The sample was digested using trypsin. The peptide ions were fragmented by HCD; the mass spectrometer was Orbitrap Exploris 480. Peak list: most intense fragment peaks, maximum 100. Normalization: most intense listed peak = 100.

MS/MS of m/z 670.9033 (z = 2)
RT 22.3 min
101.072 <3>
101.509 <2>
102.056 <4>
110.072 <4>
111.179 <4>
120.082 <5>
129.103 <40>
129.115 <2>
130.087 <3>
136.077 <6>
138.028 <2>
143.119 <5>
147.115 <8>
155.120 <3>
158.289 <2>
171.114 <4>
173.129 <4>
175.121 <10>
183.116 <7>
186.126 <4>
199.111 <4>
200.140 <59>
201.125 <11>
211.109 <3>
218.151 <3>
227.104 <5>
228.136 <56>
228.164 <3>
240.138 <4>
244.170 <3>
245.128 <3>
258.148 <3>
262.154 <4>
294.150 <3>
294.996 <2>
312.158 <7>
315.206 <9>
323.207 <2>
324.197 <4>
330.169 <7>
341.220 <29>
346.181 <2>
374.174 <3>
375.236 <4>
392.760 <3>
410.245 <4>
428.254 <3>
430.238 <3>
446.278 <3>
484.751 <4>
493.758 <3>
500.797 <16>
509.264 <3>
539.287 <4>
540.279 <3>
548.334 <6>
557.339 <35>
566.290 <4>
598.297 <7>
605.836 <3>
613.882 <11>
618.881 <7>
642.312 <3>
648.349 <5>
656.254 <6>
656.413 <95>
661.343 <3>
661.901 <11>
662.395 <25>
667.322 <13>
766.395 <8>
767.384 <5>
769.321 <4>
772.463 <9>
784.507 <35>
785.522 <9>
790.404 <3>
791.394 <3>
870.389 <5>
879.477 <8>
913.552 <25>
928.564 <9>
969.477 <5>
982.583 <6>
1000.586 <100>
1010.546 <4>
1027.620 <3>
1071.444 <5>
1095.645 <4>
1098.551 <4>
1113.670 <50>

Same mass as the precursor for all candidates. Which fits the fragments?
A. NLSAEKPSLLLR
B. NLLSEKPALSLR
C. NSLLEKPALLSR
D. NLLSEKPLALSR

Best fit: D
Count the b and y ions that match: 5 for A, 14 for B, 9 for C and 16 for D.

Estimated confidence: secure
Marked peaks: 102.056 imm. E | 129.115 imm. R | 173.129 int LS-CO | 175.121 y1 | 183.116 int LS-H2O | 200.140 a2 | 201.125 int LS | 211.109 b2-NH3 | 228.136 b2 | 240.138 int EK-H2O | 245.128 y2-NH3 | 258.148 int EK | 262.154 y2 | 312.158 int LSE-H2O | 323.207 b3-H2O | 324.197 b3-NH3 | 330.169 int LSE | 341.220 b3 | 375.236 y3 | 392.760 y7²⁺ | 410.245 b4-H2O | 428.254 b4 | 446.278 y4 | 500.797 y9²⁺ | 539.287 b5-H2O | 548.334 y10-H2O²⁺ | 557.339 y10²⁺ | 613.882 y11²⁺ | 656.413 y6 | 661.901 precursor-H2O²⁺ | 662.395 precursor-NH3²⁺ | 784.507 y7 | 913.552 y8 | 982.583 y9-H2O | 1000.586 y9 | 1113.670 y10